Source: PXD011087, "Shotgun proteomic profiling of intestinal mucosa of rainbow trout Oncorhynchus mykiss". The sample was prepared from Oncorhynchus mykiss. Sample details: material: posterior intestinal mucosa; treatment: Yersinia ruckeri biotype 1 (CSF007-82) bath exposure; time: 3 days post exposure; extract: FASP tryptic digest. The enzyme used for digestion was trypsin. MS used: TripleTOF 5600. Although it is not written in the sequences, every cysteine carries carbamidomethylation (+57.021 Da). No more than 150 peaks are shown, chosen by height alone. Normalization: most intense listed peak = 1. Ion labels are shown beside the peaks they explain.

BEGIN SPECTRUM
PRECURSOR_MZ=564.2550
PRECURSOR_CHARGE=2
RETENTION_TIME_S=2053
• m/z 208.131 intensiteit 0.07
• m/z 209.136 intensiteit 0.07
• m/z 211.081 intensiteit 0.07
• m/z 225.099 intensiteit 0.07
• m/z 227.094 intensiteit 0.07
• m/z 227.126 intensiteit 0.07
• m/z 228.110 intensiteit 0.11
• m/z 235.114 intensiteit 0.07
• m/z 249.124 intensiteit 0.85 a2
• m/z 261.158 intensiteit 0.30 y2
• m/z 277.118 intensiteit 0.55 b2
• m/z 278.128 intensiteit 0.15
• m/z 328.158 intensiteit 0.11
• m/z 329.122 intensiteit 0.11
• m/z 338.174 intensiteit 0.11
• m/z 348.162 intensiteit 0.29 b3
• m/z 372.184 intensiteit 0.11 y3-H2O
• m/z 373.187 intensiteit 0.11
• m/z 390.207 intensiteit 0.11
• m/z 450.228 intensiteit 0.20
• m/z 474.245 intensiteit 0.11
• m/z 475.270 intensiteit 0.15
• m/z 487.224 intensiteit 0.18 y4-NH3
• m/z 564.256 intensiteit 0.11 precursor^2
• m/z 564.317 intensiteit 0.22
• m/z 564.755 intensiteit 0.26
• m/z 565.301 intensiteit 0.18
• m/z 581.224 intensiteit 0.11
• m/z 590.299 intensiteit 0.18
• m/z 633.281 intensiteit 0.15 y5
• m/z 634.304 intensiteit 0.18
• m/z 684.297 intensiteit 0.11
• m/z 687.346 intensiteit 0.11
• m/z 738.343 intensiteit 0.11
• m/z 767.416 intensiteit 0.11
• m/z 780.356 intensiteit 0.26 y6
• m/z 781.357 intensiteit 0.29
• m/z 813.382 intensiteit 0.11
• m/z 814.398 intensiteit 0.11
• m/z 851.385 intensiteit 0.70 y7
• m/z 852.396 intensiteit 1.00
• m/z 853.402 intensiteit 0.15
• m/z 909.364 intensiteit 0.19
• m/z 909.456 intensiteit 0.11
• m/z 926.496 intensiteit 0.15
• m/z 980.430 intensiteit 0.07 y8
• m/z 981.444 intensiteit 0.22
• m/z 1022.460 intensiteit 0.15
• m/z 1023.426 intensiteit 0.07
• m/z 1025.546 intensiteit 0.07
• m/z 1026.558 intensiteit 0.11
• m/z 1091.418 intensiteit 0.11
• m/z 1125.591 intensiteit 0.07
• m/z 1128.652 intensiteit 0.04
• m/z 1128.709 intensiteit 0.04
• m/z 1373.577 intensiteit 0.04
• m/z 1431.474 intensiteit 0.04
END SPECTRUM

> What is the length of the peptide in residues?
9 residues in total.

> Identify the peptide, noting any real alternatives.
FEAFENENK
Posterior probability: 0.99
Other possibilities: none close

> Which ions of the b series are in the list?
b2 and b3.